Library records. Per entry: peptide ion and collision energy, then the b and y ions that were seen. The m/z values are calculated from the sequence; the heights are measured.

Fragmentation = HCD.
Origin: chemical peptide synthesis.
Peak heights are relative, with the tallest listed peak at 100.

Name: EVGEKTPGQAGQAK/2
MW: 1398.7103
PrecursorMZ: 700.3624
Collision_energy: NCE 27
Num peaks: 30
147.1128 8 y1
218.1499 12 y2
229.1183 7 b2
286.1397 4 b3
346.2085 3 y3
403.2299 8 y4
415.1823 15 b4
474.2671 10 y5
493.2749 14 y10^2+
543.2773 10 b5
557.7962 2 y11^2+
586.3069 41 y12^2+
591.7911 4 b12^2+
602.3256 2 y6
627.3097 13 b13^2+
635.8411 25 y13^2+
644.3250 36 b6
659.3471 5 y7
741.3777 1 b7
756.3999 100 y8
798.3992 1 b8
857.4476 52 y9
926.4578 4 b9
985.5425 21 y10
997.4949 3 b10
1054.5164 2 b11
1114.5851 2 y11
1171.6066 11 y12
1182.5750 6 b12
1253.6121 6 b13

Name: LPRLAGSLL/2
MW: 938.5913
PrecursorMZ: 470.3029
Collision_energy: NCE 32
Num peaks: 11
132.1019 38 y1
245.1860 10 y2
348.2136 3 b7^2+
367.2452 3 b3
480.3293 2 b4
551.3664 5 b5
608.3879 11 b6
695.4199 100 b7
729.4617 4 y7
808.5040 47 b8
826.5145 16 y8

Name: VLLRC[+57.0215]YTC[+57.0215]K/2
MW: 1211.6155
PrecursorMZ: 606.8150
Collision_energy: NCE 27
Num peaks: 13
147.1128 70 y1
213.1598 32 b2
307.1435 89 y2
408.1911 36 y3
482.3449 9 b4
500.7388 26 y7^2+
557.2808 63 y8^2+
731.2851 13 y5
805.4389 51 b6
887.3862 20 y6
906.4866 100 b7
1000.4703 58 y7
1066.5172 63 b8

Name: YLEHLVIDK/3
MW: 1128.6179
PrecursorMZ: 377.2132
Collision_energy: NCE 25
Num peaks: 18
147.1128 24 y1
262.1397 29 y2
272.1317 3 b4^2+
277.1547 6 b2
294.1918 1 y5^2+
328.6738 2 b5^2+
362.7213 65 y6^2+
375.2238 32 y3
378.2080 1 b6^2+
427.2425 41 y7^2+
474.2922 29 y4
483.7846 100 y8^2+
543.2562 9 b4
587.3763 28 y5
656.3402 5 b5
724.4352 18 y6
755.4086 4 b6
853.4778 5 y7

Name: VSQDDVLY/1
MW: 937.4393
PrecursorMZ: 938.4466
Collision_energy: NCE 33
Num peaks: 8
182.0812 1 y1
187.1077 16 b2
295.1652 10 y2
315.1663 8 b3
430.1932 31 b4
545.2202 100 b5
644.2886 20 b6
757.3727 5 b7

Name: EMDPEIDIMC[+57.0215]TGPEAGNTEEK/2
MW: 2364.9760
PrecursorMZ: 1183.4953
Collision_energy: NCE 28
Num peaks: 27
147.1128 4 y1
276.1554 9 y2
376.1173 9 b3
405.1980 5 y3
473.1701 2 b4
506.2457 12 y4
602.2126 23 b5
620.2886 8 y5
677.3101 44 y6
715.2967 47 b6
748.3472 26 y7
830.3237 22 b7
877.3898 3 y8
943.4077 45 b8
974.4425 46 y9
995.9402 100 y18^2+
1031.4640 77 y10
1053.4537 6 y19^2+
1074.4482 21 b9
1132.5117 39 y11
1234.4789 7 b10
1292.5424 64 y12
1335.5265 5 b11
1423.5828 54 y13
1536.6669 13 y14
1651.6938 18 y15
1764.7778 3 y16

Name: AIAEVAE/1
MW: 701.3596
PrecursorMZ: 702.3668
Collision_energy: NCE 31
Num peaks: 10
148.0604 6 y1
185.1284 13 b2
219.0975 7 y2
256.1656 29 b3
318.1660 13 y3
385.2082 100 b4
447.2086 11 y4
484.2766 73 b5
518.2457 9 y5
555.3137 29 b6

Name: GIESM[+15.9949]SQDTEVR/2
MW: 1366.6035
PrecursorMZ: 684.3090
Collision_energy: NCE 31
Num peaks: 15
175.1190 54 y1
274.1874 33 y2
300.1554 13 b3
387.1874 7 b4
403.2299 13 y3
491.2189 5 y8^2+
504.2776 29 y4
534.7349 14 y9^2+
599.2562 7 y10^2+
619.3046 42 y5
747.3632 28 y6
834.3952 100 y7
981.4306 21 y8
1068.4626 50 y9
1197.5052 22 y10

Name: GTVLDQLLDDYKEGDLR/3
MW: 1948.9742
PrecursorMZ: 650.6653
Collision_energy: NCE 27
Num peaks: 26
159.0764 7 b2
175.1190 2 y1
258.1448 11 b3
288.2030 36 y2
371.2289 5 b4
440.7298 5 y7^2+
460.2514 3 y4
486.2558 1 b5
498.2433 3 y8^2+
555.7567 8 y9^2+
589.2940 6 y5
612.2988 15 y10^2+
614.3144 1 b6
668.8408 17 y11^2+
717.3890 3 y6
727.3985 1 b7
732.8701 21 y12^2+
790.3835 100 y13^2+
840.4825 1 b8
846.9256 93 y14^2+
880.4523 5 y7
896.4598 26 y15^2+
995.4792 4 y8
1110.5062 7 y9
1223.5902 6 y10
1336.6743 2 y11

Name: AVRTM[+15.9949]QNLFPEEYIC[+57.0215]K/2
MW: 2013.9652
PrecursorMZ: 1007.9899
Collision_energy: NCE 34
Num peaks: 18
147.1128 15 y1
307.1435 100 y2
420.2275 18 y3
465.7449 10 b8^2+
539.2791 8 b9^2+
575.2970 5 b5
583.2908 13 y4
703.3556 7 b6
712.3334 7 y5
817.3985 6 b7
930.4825 25 b8
938.4288 29 y7
1077.5510 80 b9
1085.4972 7 y8
1303.6464 6 b11
1432.6890 21 b12
1595.7522 12 b13
1708.8363 8 b14

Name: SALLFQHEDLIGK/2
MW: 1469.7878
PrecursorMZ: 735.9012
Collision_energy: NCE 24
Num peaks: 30
147.1128 15 y1
159.0764 12 b2
204.1343 100 y2
272.1605 94 b3
317.2183 24 y3
385.2445 38 b4
406.2191 2 y7^2+
430.3024 25 y4
470.2484 2 y8^2+
521.2536 2 b9^2+
532.3130 17 b5
543.7825 29 y9^2+
545.3293 13 y5
577.7957 3 b10^2+
600.3246 58 y10^2+
656.8666 64 y11^2+
660.3715 6 b6
674.3719 20 y6
692.3852 9 y12^2+
797.4304 12 b7
811.4308 54 y7
926.4730 11 b8
939.4894 45 y8
1041.5000 28 b9
1086.5579 95 y9
1154.5841 43 b10
1199.6418 25 y10
1267.6681 64 b11
1312.7260 3 y11
1324.6896 11 b12

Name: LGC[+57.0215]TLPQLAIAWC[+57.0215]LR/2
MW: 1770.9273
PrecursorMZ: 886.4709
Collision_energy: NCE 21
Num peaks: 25
175.1190 4 y1
288.2030 3 y2
331.1435 7 b3
432.1911 13 b4
448.2337 12 y3
545.2752 51 b5
614.3370 10 y10^2+
634.3130 12 y4
642.3279 1 b6
670.8790 3 y11^2+
705.3501 22 y5
770.3865 3 b7
801.4182 4 y13^2+
818.4341 11 y6
883.4706 7 b8
889.4713 15 y7
954.5077 6 b9
1002.5554 4 y8
1067.5918 8 b10
1130.6139 2 y9
1138.6289 5 b11
1227.6666 100 y10
1324.7083 3 b12
1340.7507 5 y11
1441.7985 3 y12

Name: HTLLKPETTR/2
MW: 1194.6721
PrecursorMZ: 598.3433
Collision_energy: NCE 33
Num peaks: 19
175.1190 13 y1
239.1139 100 b2
276.1666 60 y2
302.1585 1 y5^2+
352.1979 30 b3
377.2143 11 y3
422.7480 2 y7^2+
465.2820 16 b4
479.2900 3 y8^2+
506.2569 2 y4
529.8138 27 y9^2+
593.3770 7 b5
603.3097 88 y5
690.4297 4 b6
731.4046 38 y6
819.4723 2 b7
844.4887 39 y7
957.5728 68 y8
1058.6205 31 y9

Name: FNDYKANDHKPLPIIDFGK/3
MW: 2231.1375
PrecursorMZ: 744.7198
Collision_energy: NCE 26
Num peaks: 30
147.1128 8 y1
204.1343 5 y2
262.1186 7 b2
351.2027 14 y3
377.1456 13 b3
395.2289 7 y7^2+
466.2296 4 y4
500.2973 6 y9^2+
540.2089 3 b4
553.2385 5 b9^2+
564.3448 9 y10^2+
617.2860 100 b10^2+
632.8743 14 y11^2+
668.3038 3 b5
722.3544 23 b12^2+
782.9277 13 y14^2+
789.4505 24 y7
827.4229 3 b14^2+
846.9752 8 y15^2+
928.5069 13 y16^2+
941.4783 19 b16^2+
968.4108 14 b8
986.0204 17 y17^2+
999.5873 73 y9
1015.0125 5 b17^2+
1043.0419 5 y18^2+
1043.5233 6 b18^2+
1105.4697 8 b9
1127.6823 4 y10
1233.5647 8 b10